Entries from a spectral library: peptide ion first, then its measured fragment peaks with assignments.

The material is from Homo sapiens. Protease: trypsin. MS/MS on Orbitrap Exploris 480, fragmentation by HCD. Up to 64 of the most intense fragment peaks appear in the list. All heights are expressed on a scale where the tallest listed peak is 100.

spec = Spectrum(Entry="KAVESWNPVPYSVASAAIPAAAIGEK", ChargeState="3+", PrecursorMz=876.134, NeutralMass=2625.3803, ms2=[
    (120.0810,16),
    (129.1025,15,"y1-18"),
    (136.0759,31,"imm Y"),
    (147.1129,7,"y1"),
    (159.0922,6,"imm W"),
    (169.1340,13),
    (175.1195,10),
    (183.1496,31,"int. IP-28"),
    (201.1236,17),
    (211.1444,27,"int. IP"),
    (228.4576,7),
    (229.1186,31),
    (230.1172,7),
    (233.1290,15,"int. PY-28"),
    (240.1351,10,"int. PAA"),
    (261.1241,18,"int. PY"),
    (267.1154,5),
    (311.1720,21,"int. NPV"),
    (330.1449,26,"int. PYS-18"),
    (333.1764,10,"y3"),
    (342.1848,10,"b6-18^2"),
    (348.1554,17,"int. PYS"),
    (408.2089,5,"b7^2"),
    (424.2575,11,"int. PAAAI"),
    (429.2122,13),
    (446.2609,9,"y4"),
    (456.7354,6,"b8^2"),
    (492.2766,10),
    (506.2644,6,"b9^2"),
    (517.2968,9,"y5"),
    (518.2612,9,"int. PYSVA"),
    (587.2836,5),
    (588.3442,7,"y6"),
    (610.3195,5),
    (633.3181,6),
    (684.3776,7),
    (701.3629,6,"b6"),
    (714.3463,35),
    (756.4257,100,"y8"),
    (780.3821,20),
    (799.4023,5,"b15-18^2"),
    (815.4053,37,"b7"),
    (865.9094,9),
    (866.4049,12),
    (869.5108,23,"y9"),
    (893.4682,11),
    (930.1371,12),
    (930.7804,6),
    (940.5468,32,"y10"),
    (947.4339,12),
    (994.5095,5,"b9-17"),
    (1011.5300,89,"b9"),
    (1012.9420,10),
    (1013.4922,20),
    (1030.5333,6),
    (1087.5515,8),
    (1098.6184,22,"y12"),
    (1118.5242,6),
    (1169.6571,15,"y13"),
    (1201.5969,5),
    (1358.6671,6,"b12"),
    (1427.6892,21),
    (1615.8667,6,"y17"),
    (1616.8538,7)
])
ID confidence: 0.99

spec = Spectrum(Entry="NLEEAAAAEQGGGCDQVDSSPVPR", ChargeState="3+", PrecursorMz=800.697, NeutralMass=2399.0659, ms2=[
    (120.0817,6),
    (129.0666,8),
    (129.1023,17),
    (136.0757,9),
    (141.1028,7),
    (169.0984,6),
    (169.1347,8),
    (175.1191,15,"y1"),
    (183.1142,6),
    (200.1393,46,"a2"),
    (201.0864,11,"int. EA"),
    (226.1208,8),
    (228.1342,33,"b2"),
    (228.4555,16),
    (228.4912,8),
    (240.0993,10,"int. EQ-18"),
    (242.1520,6),
    (244.0936,9,"int. DQ"),
    (255.1430,13,"y2-17"),
    (258.1104,7,"int. EQ"),
    (259.0938,6,"int. EE"),
    (272.1282,8),
    (272.1716,57,"y2"),
    (312.1212,6,"int. EEA-18"),
    (325.1525,5),
    (330.1303,11,"int. EEA"),
    (343.1639,7,"int. DQV"),
    (357.1780,18,"b3"),
    (386.1152,6),
    (468.2937,43,"y4"),
    (472.2119,6),
    (486.2223,11,"b4"),
    (501.1464,6),
    (518.1723,7),
    (555.3260,19,"y5"),
    (557.2516,9,"b5"),
    (611.2776,9,"b6-17"),
    (628.3022,18,"b6"),
    (642.3575,50,"y6"),
    (682.3032,14,"b7-17"),
    (699.3337,19,"b7"),
    (701.3711,7),
    (702.3823,8),
    (742.3489,6),
    (752.3768,8),
    (753.3545,7,"b8-17"),
    (757.3836,100,"y7"),
    (770.3708,11,"b8"),
    (773.4485,7),
    (783.4218,6),
    (796.4060,22),
    (856.4579,40,"y8"),
    (883.4443,11),
    (954.4803,12),
    (967.4827,9,"y9-17"),
    (984.5136,20,"y9"),
    (1082.5315,10,"y10-17"),
    (1099.5444,17,"y10"),
    (1202.5587,7,"y11"),
    (1259.5758,9,"y12"),
    (1260.5955,6),
    (1316.5873,12,"y13"),
    (1373.6146,35,"y14"),
    (1484.6725,7,"y15-17")
])
ID confidence: 0.99

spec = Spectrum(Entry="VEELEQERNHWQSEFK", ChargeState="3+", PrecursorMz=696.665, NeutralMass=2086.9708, ms2=[
    (120.0810,32,"imm F"),
    (129.1025,63,"y1-18"),
    (130.0867,16,"y1-17"),
    (136.0759,11),
    (147.1131,28,"y1"),
    (159.0919,12,"imm W"),
    (169.1341,9),
    (175.1193,23),
    (183.1135,7),
    (201.1237,100,"a2"),
    (215.1399,8,"int. EL-28"),
    (228.4774,17),
    (229.1188,80,"b2"),
    (243.1352,6,"int. EL"),
    (259.0927,11,"int. EE"),
    (276.1718,9,"y2-18"),
    (294.1816,40,"y2"),
    (358.1619,23,"b3"),
    (405.2155,7,"y3-18"),
    (510.2549,21,"y4"),
    (588.8038,13),
    (589.3098,15),
    (616.3059,7,"y9^2"),
    (618.8031,7),
    (619.3049,7),
    (620.2953,7),
    (638.3176,16,"y5"),
    (657.6366,8),
    (679.3363,6),
    (680.8199,7,"y10^2"),
    (687.3533,8),
    (719.3303,11),
    (736.3320,9),
    (740.3323,7),
    (744.8551,15,"y11^2"),
    (774.8508,11),
    (775.3418,11),
    (783.8517,16),
    (798.3940,8),
    (800.3729,7,"y12-18^2"),
    (800.8628,11,"y12-17^2"),
    (801.3779,8),
    (809.3724,33,"y12^2"),
    (821.4711,8),
    (824.3906,25,"y6"),
    (834.3903,7),
    (839.3658,9),
    (848.3774,15),
    (857.3896,14,"b7"),
    (865.9174,41,"y13^2"),
    (899.4028,7),
    (912.9256,7),
    (913.4115,7),
    (921.4348,20,"y14-18^2"),
    (921.9276,34,"y14-17^2"),
    (930.4384,80,"y14^2"),
    (977.4504,10),
    (985.9530,17,"y15-18^2"),
    (986.4519,27,"y15-17^2"),
    (994.9601,65,"y15^2"),
    (1036.4792,10),
    (1165.5283,9),
    (1222.5767,9),
    (1351.6064,6)
])
ID confidence: 0.99

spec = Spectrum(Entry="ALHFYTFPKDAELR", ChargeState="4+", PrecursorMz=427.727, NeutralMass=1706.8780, ms2=[
    (120.0809,100,"imm F"),
    (129.1024,40),
    (136.0758,18,"imm Y"),
    (143.1178,4),
    (147.1130,3),
    (157.1338,5,"a2"),
    (158.0936,3,"y1-17"),
    (165.1023,2),
    (166.0623,2),
    (173.1286,19),
    (175.1191,12,"y1"),
    (199.1809,4),
    (201.1236,60),
    (217.1341,4),
    (221.1285,7),
    (223.1557,3,"int. LH-28"),
    (226.1204,6),
    (226.1544,10,"int. PK"),
    (228.4752,11),
    (233.1649,17),
    (243.1452,8),
    (251.1496,8,"int. LH"),
    (257.1396,4),
    (261.1601,3),
    (269.1860,5),
    (271.1763,3,"y2-17"),
    (276.8238,3,"y7^3"),
    (283.1457,2,"int. FY-28"),
    (285.1299,6),
    (288.2036,20,"y2"),
    (296.1976,5),
    (302.6654,9),
    (304.1768,3,"b3-18"),
    (310.1759,4),
    (311.1385,2,"int. FY"),
    (314.2075,24),
    (322.1874,14,"b3"),
    (341.1815,3,"int. PKD"),
    (357.6932,3,"y6-17^2"),
    (366.2068,8,"y6^2"),
    (371.2014,2),
    (378.2111,2),
    (394.1748,2),
    (398.2185,3,"int. LHF"),
    (406.2245,2,"y7-17^2"),
    (414.7328,29,"y7^2"),
    (417.2468,3,"y3"),
    (424.2232,5),
    (440.2286,2),
    (441.2583,2,"a4"),
    (469.2564,8,"b4"),
    (488.2790,17,"y4"),
    (508.5961,2,"y12^3"),
    (531.2335,2),
    (577.3008,3),
    (594.3244,13),
    (603.3093,38,"y5"),
    (632.3167,4,"b5"),
    (693.8600,3,"y11^2"),
    (715.3636,5,"b6-18"),
    (731.4043,19,"y6"),
    (733.3739,4,"b6"),
    (741.3931,11),
    (828.4588,13,"y7")
])
ID confidence: 0.99

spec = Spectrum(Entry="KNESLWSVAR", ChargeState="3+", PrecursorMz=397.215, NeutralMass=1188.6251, ms2=[
    (120.0807,24),
    (129.1021,28),
    (130.0536,8),
    (130.0648,40),
    (132.0811,10),
    (136.0752,12),
    (147.1119,6),
    (156.5443,5),
    (158.0924,12,"y1-17"),
    (159.0912,100,"imm W"),
    (159.1107,11,"int. SV-28"),
    (159.6391,5),
    (170.0605,7),
    (173.0729,5),
    (173.1283,9),
    (175.1187,48,"y1"),
    (186.1240,6),
    (187.0866,15),
    (187.1078,6,"int. SV"),
    (228.4614,43),
    (228.4921,7),
    (229.1289,15,"y2-17"),
    (235.6582,10),
    (243.1454,6,"b2"),
    (244.1644,6),
    (246.1559,41,"y2"),
    (279.0295,6),
    (301.1574,8,"y5-17^2"),
    (308.1595,9),
    (345.2253,17,"y3"),
    (359.2385,14),
    (372.1885,7,"b3"),
    (385.2180,16),
    (424.1827,6),
    (426.1961,6),
    (432.2537,88,"y4"),
    (441.2075,7,"b4-18"),
    (446.2727,12),
    (459.2177,6,"b4"),
    (484.6440,5),
    (498.3032,13),
    (537.2667,11),
    (554.2876,9,"b5-18"),
    (555.2811,6,"b5-17"),
    (561.2969,8),
    (572.3006,16,"b5"),
    (583.9847,6),
    (618.3348,26,"y5"),
    (627.3408,5),
    (742.3706,7),
    (1171.9796,8),
    (1231.5947,5)
])
ID confidence: 0.99